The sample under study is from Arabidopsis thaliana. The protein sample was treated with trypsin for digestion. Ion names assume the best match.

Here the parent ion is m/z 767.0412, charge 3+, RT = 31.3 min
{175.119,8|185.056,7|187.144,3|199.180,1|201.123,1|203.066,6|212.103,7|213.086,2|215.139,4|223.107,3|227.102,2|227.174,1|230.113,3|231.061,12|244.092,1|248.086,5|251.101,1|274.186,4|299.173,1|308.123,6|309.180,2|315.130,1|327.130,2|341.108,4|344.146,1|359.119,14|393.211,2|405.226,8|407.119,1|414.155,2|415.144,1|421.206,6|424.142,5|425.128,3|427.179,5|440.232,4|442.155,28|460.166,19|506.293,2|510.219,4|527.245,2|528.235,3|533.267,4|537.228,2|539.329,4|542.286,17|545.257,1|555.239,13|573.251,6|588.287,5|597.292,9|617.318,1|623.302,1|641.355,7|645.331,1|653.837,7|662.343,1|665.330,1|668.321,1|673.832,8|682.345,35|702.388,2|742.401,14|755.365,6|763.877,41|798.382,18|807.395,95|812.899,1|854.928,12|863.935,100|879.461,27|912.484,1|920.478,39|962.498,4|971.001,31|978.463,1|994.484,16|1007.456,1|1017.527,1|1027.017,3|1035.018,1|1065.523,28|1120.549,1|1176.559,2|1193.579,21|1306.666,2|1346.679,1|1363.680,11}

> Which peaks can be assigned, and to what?
175.119 y1; 187.144 internal-TL-CO; 199.180 internal-LL-CO; 201.123 internal-LS; 203.066 a2; 212.103 internal-QT-H2O; 215.139 internal-TL; 223.107 internal-SY-CO; 227.174 internal-LL; 230.113 internal-QT; 231.061 b2; 244.092 internal-DQ; 251.101 internal-SY; 274.186 y2; 299.173 internal-GLQ; 308.123 internal-SYG; 315.130 internal-QAD; 341.108 b3-H2O; 359.119 b3; 405.226 y3; 421.206 internal-LSYG; 440.232 y7^2+; 442.155 b4-H2O; 460.166 b4; 533.267 y9^2+; 542.286 y4; 545.257 a5; 555.239 b5-H2O; 573.251 b5; 588.287 y10-H2O^2+; 597.292 y10^2+; 641.355 y5; 653.837 y11^2+; 668.321 b6-H2O; 673.832 y12-NH3^2+; 682.345 y12^2+; 742.401 y6; 763.877 y13^2+; 798.382 y14-H2O^2+; 807.395 y14^2+; 854.928 y15-H2O^2+; 863.935 y15^2+; 879.461 y7; 920.478 y16^2+; 962.498 y17-NH3^2+; 971.001 y17^2+; 994.484 y8; 1065.523 y9; 1176.559 y10-NH3; 1193.579 y10; 1306.666 y11; 1363.680 y12

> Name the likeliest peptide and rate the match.
  DDQTLLSYGLQADHTVHMVR (0.99)

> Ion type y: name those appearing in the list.
y1, y2, y3, y4, y5, y6, y7, y8, y9, y10, y11, y12, y13, y14, y15, y16 and y17.

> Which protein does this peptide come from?
Ubiquitin domain-containing protein DSK2a (DSK2A, Q9SII9), residues 69 to 88; it is shared, with other genes numbering 3.